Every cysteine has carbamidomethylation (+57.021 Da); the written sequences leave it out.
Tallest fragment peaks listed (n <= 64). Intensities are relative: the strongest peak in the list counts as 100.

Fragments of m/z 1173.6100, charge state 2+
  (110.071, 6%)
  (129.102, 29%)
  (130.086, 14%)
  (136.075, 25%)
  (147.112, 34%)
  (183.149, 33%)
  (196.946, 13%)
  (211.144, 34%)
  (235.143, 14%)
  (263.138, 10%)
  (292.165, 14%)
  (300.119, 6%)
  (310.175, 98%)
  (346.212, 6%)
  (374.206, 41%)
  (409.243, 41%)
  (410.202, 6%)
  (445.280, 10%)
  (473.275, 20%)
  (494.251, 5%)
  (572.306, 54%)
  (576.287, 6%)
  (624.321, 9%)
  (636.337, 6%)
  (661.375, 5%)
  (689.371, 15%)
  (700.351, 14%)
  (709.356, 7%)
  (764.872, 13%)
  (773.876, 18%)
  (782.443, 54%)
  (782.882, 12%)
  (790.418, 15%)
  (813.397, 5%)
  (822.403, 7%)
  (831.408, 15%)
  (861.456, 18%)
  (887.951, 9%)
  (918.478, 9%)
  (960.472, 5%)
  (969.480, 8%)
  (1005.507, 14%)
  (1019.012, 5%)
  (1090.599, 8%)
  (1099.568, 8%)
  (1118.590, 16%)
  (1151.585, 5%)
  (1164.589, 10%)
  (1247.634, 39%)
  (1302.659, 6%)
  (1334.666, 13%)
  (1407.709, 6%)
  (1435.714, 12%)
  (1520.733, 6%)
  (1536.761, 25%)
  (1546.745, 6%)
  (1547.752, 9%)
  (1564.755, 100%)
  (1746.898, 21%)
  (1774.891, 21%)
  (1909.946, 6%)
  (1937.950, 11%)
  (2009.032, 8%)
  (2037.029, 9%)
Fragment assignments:
- y1 +K, 147.11
- y2 +Y, 310.18
- y3 +V, 409.24
- y4 +Y, 572.31
- y6 +PI, 782.44
- y9 +STE, 1099.57
- b5, 576.29
- b6 +L, 689.37
- b7 +T, 790.42
- b8 +A, 861.46
- b9 +G, 918.48
- b10 +S, 1005.51
- b11 +L, 1118.59
- b12 +E, 1247.63
- b12++, 624.32
- b13 +S, 1334.67
- b14 +T, 1435.71
- b15 +E, 1564.76
- b15++, 782.88
- b16++ +P, 831.41
- b17 +I, 1774.89
- b17++, 887.95
- b18 +Y, 1937.95
- b18++, 969.48
- b19 +V, 2037.03
- b19++, 1019.01
- y1-H2O, 129.10
- y1-NH3, 130.09
- y2-H2O, 292.17
- b10-H2O++, 494.25
- b14-H2O++, 709.36
- b15-H2O, 1546.75
- b15-H2O++, 773.88
- b16-H2O++, 822.40
- b18-H2O++, 960.47
- a6, 661.38
- a11, 1090.60
- a15, 1536.76
- a17, 1746.90
- a19, 2009.03
- precursor-H2O++, 1164.59
- int(PI-CO), 183.15
- int(PI), 211.14
- int(YV-CO), 235.14
- int(YV), 263.14
- int(PIY), 374.21
- int(PIYV), 473.28
- int(PIYVY), 636.34
- immonium Y, 136.08
- b15-H2O isotope, 1547.75
Leading candidate: GRTFNLTAGSLESTEPIYVYK
Match probability: 0.90
Chemical formula: C106H164N26O34
Matched intensity: 91%
Bonds covered: 16 of 20
Taxon: Homo sapiens
Precursor neutral mass: 2345.205 Da
Residues whose order the peaks leave open: G1-N5

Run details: The sample comes from Homo sapiens. The digest was prepared with trypsin. The peptide ions were fragmented by HCD.